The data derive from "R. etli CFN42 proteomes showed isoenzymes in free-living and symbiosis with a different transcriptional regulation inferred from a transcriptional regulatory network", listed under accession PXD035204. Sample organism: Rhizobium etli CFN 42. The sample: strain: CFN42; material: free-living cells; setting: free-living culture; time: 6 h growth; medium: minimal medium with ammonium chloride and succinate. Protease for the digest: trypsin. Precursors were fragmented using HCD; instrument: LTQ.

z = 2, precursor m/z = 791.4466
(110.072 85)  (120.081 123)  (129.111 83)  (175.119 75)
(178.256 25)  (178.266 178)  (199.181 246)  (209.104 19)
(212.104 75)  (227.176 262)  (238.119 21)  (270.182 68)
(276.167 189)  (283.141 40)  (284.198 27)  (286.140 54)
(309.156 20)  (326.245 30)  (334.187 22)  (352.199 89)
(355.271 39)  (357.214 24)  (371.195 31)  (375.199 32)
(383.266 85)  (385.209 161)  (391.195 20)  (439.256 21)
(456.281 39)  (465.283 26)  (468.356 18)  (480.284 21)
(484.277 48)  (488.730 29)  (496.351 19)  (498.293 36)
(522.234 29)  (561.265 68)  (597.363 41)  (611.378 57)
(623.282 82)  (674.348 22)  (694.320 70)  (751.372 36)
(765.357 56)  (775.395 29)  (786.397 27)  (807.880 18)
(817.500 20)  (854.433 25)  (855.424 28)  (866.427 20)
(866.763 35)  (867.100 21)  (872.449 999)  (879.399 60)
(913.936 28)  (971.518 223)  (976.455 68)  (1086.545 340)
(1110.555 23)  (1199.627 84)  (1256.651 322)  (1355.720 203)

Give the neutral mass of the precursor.
Mass (neutral) 1580.879 Da, computed as (m/z − 1.00728) × 2.

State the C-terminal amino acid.
Residue: arginine (R).

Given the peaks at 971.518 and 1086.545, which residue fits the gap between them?
Observed 115.027, residue mass 115.027, matched to aspartate (D).

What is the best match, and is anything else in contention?
LIVGLDVPTIGEAER
Probability correct: 99%

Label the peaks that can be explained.
y1 175.119, a2 199.181, b2 227.176, internal-IVG 270.182, internal-GLD 286.140, b3 326.245, a4 355.271, internal-IGEA 371.195, y3 375.199, b4 383.266, internal-VGLD 385.209, a5 468.356, b5 496.351, y5 561.265, b6 611.378, y6 674.348, y7 775.395, y8-H2O 854.433, y8-NH3 855.424, y8 872.449, y9 971.518, y10 1086.545, y11 1199.627, y12 1256.651, y13 1355.720

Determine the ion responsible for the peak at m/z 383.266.
The signal at m/z 383.266 corresponds to b4, namely the first 4 residues (LIVG), charge 1+.